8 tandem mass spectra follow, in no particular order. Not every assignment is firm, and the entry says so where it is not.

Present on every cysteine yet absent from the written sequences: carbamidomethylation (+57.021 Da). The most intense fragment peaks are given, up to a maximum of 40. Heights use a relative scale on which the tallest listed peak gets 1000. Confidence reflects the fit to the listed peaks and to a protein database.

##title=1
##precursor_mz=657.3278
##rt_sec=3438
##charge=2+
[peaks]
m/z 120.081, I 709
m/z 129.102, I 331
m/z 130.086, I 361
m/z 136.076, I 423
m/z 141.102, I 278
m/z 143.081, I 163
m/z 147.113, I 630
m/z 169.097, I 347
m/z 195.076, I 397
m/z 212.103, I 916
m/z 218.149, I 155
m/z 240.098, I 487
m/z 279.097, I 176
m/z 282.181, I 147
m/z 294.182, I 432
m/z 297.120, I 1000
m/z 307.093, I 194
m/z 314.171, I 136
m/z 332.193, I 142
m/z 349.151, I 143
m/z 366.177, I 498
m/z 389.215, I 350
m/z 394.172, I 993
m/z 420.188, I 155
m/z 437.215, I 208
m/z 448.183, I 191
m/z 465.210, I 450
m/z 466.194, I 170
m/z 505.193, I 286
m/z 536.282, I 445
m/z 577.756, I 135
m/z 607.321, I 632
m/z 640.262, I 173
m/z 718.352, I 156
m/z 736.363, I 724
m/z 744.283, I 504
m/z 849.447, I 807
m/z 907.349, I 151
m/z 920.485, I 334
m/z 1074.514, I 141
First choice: [-17.0265]-QANPALEAFGNAK
Confidence: very high, 99%
Also possible: none
Fragment annotation:
* 147.113 = y1
* 218.149 = y2
* 332.193 = y3
* 389.215 = y4
* 536.282 = y5
* 607.321 = y6
* 736.363 = y7
* 849.447 = y8
* 920.485 = y9
* 297.120 = b3
* 394.172 = b4
* 465.210 = b5
* 129.102 = y1-H2O
* 130.086 = y1-NH3
* 718.352 = y7-H2O
* 448.183 = b5-NH3
* 366.177 = a4
* 437.215 = a5
* 141.102 = internal-PA-CO
* 169.097 = internal-PA
* 212.103 = internal-NP
* 282.181 = internal-PAL
* 314.171 = internal-ALE
* 120.081 = immonium F

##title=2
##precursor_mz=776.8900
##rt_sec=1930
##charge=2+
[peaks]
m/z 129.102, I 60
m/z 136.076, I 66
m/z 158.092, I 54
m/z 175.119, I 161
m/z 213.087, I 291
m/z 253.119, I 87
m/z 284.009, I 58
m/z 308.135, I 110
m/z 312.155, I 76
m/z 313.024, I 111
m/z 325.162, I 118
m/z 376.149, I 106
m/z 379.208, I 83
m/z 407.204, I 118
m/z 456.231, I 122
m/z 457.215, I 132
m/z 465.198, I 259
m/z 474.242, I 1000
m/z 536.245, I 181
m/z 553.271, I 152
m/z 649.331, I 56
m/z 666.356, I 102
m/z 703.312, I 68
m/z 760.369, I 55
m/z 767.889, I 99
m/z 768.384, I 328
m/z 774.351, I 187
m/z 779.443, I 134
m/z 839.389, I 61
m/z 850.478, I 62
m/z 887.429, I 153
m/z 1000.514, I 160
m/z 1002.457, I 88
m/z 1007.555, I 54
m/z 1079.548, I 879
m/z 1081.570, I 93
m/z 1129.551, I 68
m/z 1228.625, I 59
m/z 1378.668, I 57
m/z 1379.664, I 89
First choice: [-17.0265]-QGRVEILANDQGNR
Confidence: high, 90%
Also possible: none
Fragment annotation:
* 175.119 = y1
* 474.242 = y4
* 703.312 = y6
* 774.351 = y7
* 887.429 = y8
* 1000.514 = y9
* 1129.551 = y10
* 1228.625 = y11
* 325.162 = b3
* 553.271 = b5
* 666.356 = b6
* 779.443 = b7
* 850.478 = b8
* 1079.548 = b10
* 1378.668 = b13
* 158.092 = y1-NH3
* 456.231 = y4-H2O
* 457.215 = y4-NH3
* 308.135 = b3-NH3
* 407.204 = b4-NH3
* 536.245 = b5-NH3
* 649.331 = b6-NH3
* 767.889 = precursor-H2O 2+
* 768.384 = precursor-NH3 2+
* 1379.664 = b13 M+1

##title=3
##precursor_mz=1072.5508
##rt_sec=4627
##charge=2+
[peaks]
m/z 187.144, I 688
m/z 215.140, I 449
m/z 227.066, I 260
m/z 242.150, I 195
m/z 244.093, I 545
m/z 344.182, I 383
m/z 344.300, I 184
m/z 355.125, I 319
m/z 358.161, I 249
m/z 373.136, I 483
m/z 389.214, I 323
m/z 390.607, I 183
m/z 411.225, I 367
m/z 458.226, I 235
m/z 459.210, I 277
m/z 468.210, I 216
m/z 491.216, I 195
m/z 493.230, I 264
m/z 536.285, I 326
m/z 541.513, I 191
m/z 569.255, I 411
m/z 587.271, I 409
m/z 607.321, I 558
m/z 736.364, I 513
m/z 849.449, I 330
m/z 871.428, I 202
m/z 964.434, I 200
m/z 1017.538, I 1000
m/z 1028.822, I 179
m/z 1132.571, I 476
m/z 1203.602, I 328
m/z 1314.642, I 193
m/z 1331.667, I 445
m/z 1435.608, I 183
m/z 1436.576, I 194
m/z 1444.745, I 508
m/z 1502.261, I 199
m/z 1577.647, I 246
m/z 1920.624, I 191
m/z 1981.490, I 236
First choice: TLEDQIIQAN[+0.9840]PALEAFGNAK
Confidence: very high, 99%
Also possible: none
Fragment annotation:
* 389.214 = y4
* 536.285 = y5
* 607.321 = y6
* 736.364 = y7
* 849.449 = y8
* 1017.538 = y10
* 1132.571 = y11
* 1203.602 = y12
* 1331.667 = y13
* 1444.745 = y14
* 215.140 = b2
* 344.182 = b3
* 459.210 = b4
* 587.271 = b5
* 1314.642 = y13-NH3
* 569.255 = b5-H2O
* 187.144 = a2
* 242.150 = internal-QI
* 244.093 = internal-DQ
* 355.125 = internal-EDQ-H2O
* 358.161 = internal-LED
* 373.136 = internal-EDQ
* 411.225 = internal-PALE

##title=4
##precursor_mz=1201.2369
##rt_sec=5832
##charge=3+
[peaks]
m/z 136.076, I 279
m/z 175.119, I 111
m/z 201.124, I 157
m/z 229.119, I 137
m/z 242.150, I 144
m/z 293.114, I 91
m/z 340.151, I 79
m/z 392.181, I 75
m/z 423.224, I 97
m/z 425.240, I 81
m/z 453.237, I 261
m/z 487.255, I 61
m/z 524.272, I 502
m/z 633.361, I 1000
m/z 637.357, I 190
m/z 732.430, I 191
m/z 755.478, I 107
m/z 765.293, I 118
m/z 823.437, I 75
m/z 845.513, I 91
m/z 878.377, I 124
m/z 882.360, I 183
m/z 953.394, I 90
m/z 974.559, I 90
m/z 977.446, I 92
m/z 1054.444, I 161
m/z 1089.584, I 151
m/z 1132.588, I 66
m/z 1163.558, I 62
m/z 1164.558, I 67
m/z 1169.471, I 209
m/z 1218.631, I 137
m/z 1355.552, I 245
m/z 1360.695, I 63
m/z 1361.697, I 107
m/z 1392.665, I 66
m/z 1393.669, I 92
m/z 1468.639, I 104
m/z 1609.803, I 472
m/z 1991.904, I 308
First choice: VFENYIADIEVDGKQVELALWDTAGQEDYDR
Confidence: low, 60%
Also possible: none
Fragment annotation:
* 175.119 = y1
* 882.360 = y7
* 953.394 = y8
* 1054.444 = y9
* 1169.471 = y10
* 1355.552 = y11
* 1468.639 = y12
* 1991.904 = y17-NH3
* 136.076 = immonium Y

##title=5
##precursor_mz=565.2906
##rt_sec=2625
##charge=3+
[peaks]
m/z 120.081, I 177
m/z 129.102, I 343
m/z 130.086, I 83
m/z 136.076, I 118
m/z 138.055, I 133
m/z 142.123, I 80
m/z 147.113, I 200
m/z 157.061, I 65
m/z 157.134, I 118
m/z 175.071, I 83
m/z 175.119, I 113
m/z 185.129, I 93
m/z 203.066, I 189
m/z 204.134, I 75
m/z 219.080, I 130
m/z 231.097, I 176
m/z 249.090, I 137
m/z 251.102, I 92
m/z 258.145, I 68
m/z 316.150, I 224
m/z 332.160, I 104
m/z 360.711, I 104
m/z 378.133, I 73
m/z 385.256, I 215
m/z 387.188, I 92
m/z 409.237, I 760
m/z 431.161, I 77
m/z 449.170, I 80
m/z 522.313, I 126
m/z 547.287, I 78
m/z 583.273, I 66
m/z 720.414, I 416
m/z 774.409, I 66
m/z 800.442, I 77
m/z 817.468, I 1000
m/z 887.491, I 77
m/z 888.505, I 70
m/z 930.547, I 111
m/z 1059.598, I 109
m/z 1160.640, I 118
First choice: SDIAM[+15.9949]TELPPTHPIR
Confidence: very high, 99%
Also possible: none
Fragment annotation:
* 175.119 = y1
* 385.256 = y3
* 522.313 = y4
* 720.414 = y6
* 360.711 = y6 2+
* 817.468 = y7
* 409.237 = y7 2+
* 930.547 = y8
* 1059.598 = y9
* 1160.640 = y10
* 203.066 = b2
* 316.150 = b3
* 387.188 = b4
* 800.442 = y7-NH3
* 175.071 = a2
* 157.134 = internal-IA-CO
* 185.129 = internal-IA
* 219.080 = internal-AM[+15.9949]
* 231.097 = internal-TE
* 249.090 = internal-M[+15.9949]T
* 378.133 = internal-M[+15.9949]TE
* 449.170 = internal-AM[+15.9949]TE

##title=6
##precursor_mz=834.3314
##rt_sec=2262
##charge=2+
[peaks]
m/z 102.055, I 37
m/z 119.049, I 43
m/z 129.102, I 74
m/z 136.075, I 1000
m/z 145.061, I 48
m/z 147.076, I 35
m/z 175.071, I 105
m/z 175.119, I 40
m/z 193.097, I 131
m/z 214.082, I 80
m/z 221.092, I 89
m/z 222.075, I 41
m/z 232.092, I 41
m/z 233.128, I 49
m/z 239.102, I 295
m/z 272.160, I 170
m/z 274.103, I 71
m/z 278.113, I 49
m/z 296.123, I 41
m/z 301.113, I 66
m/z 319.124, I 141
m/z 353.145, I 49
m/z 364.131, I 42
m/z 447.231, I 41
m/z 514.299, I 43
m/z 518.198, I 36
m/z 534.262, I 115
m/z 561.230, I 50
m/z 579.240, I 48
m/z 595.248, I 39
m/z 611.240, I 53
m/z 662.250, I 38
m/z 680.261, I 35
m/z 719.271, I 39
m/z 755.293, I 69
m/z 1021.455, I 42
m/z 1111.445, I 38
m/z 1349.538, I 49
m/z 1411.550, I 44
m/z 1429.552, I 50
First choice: SSGSPYGGGYGSGGGSGGYG
Confidence: high, 90%
Also possible: none
Fragment annotation:
* 239.102 = y2
* 296.123 = y3
* 353.145 = y4
* 611.240 = y8
* 755.293 = y10
* 1349.538 = y16
* 175.071 = b2
* 232.092 = b3
* 319.124 = b4
* 579.240 = b6
* 1429.552 = b18
* 221.092 = y2-H2O
* 278.113 = y3-H2O
* 680.261 = y9-H2O
* 214.082 = b3-H2O
* 301.113 = b4-H2O
* 561.230 = b6-H2O
* 1411.550 = b18-H2O
* 147.076 = a2
* 145.061 = internal-SG
* 595.248 = internal-PYGGGY
* 136.075 = immonium Y

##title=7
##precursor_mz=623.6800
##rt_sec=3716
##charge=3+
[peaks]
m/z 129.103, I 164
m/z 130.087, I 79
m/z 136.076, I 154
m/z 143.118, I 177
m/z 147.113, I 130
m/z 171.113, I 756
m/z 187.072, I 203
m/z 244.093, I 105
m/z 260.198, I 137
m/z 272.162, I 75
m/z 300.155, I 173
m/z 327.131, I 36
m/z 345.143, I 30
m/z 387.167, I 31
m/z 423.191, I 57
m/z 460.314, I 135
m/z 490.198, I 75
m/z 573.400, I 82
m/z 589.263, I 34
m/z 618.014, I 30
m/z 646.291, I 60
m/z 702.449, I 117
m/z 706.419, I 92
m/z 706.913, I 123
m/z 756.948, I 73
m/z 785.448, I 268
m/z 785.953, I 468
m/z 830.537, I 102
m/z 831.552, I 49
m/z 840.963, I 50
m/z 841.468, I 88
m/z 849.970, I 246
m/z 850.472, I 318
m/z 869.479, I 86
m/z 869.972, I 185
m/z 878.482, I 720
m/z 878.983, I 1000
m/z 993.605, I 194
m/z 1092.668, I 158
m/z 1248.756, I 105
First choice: IGEGTYGVVYKARNKLT
Confidence: high, 90%
Also possible: none
Fragment annotation:
* 830.537 = y7
* 993.605 = y8
* 1092.668 = y9
* 1248.756 = y11
* 706.419 = y12 2+
* 756.948 = y13 2+
* 785.448 = y14 2+
* 849.970 = y15 2+
* 878.482 = y16 2+
* 171.113 = b2
* 300.155 = b3
* 840.963 = y15-H2O 2+
* 841.468 = y15-NH3 2+
* 869.479 = y16-H2O 2+
* 869.972 = y16-NH3 2+
* 143.118 = a2
* 272.162 = a3
* 618.014 = precursor-NH3 3+
* 187.072 = internal-GE
* 244.093 = internal-GEG
* 345.143 = internal-GEGT
* 136.076 = immonium Y
* 785.953 = y14 2+ M+1
* 850.472 = y15 2+ M+1
* 878.983 = y16 2+ M+1

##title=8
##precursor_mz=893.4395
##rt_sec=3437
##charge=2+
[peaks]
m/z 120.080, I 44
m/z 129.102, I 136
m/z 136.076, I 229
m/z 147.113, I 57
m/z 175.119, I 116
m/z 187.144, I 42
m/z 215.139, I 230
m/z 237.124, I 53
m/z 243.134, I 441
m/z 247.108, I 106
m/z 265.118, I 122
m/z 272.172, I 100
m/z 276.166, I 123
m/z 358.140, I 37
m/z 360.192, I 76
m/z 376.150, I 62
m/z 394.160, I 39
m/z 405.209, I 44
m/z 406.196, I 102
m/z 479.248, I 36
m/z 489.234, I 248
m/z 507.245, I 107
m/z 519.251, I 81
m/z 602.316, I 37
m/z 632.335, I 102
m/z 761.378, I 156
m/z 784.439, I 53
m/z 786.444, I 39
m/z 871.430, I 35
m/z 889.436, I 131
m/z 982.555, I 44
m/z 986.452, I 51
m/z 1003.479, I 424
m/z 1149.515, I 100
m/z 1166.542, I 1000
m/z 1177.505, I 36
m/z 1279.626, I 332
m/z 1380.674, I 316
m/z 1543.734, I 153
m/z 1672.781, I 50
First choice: LEYTIYNQELNETR
Confidence: very high, 99%
Also possible: none
Fragment annotation:
* 175.119 = y1
* 276.166 = y2
* 405.209 = y3
* 519.251 = y4
* 632.335 = y5
* 761.378 = y6
* 889.436 = y7
* 1003.479 = y8
* 1166.542 = y9
* 1279.626 = y10
* 1380.674 = y11
* 1543.734 = y12
* 1672.781 = y13
* 243.134 = b2
* 406.196 = b3
* 507.245 = b4
* 871.430 = y7-H2O
* 986.452 = y8-NH3
* 1149.515 = y9-NH3
* 489.234 = b4-H2O
* 602.316 = b5-H2O
* 215.139 = a2
* 479.248 = a4
* 237.124 = internal-YT-CO
* 247.108 = internal-YT-H2O
* 265.118 = internal-YT
* 376.150 = internal-EYT-H2O
* 394.160 = internal-EYT
* 136.076 = immonium Y

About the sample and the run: The sample material stems from Homo sapiens. Tandem mass spectra were obtained by HCD.